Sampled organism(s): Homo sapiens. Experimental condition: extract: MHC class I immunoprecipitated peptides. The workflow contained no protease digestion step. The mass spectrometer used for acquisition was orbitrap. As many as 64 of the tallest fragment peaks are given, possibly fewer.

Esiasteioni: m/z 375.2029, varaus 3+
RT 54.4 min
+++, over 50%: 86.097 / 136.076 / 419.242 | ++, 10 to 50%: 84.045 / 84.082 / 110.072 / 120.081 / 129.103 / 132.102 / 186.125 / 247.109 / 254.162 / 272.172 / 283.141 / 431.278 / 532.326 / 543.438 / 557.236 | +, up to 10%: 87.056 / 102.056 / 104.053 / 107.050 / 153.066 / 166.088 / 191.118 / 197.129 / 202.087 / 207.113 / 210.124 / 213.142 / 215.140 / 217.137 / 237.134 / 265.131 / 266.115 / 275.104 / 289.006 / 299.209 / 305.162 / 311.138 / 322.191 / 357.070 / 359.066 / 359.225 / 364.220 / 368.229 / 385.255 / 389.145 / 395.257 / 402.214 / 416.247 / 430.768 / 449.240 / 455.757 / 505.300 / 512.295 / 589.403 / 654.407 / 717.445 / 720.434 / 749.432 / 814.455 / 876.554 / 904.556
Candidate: EYNGKIPRF
Reliability: high, 99%
Modified residues: none
Formula: C52H78N14O14
Calculated monoisotopic mass: 1122.5822 Da
Mass error: +4.2 ppm
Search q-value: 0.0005
From protein: Semaphorin-7A (SEMA7A, O75326)
Residues: 195-203
Taxon: Homo sapiens
Neutral mass: 1122.587 Da
Stretches of unproven order: E1-Y2, G4-K5
Annotated peaks:
imm E-H2O 84.045
imm K-NH3 84.082
imm L/I 86.097
imm N 87.056
a1 102.056
imm F 120.081
imm Y 136.076
y1 166.088
internal GK 186.125
y3++ 210.124
internal PR 254.162
b2-H2O 275.104
internal GKI 299.209
y2-NH3 305.162
y2 322.191
y6++ 359.225
b3-H2O 389.145
y3-NH3 402.214
y7++ 416.247
y3 419.242
y4 532.326
y6 717.445
y7-NH3 814.455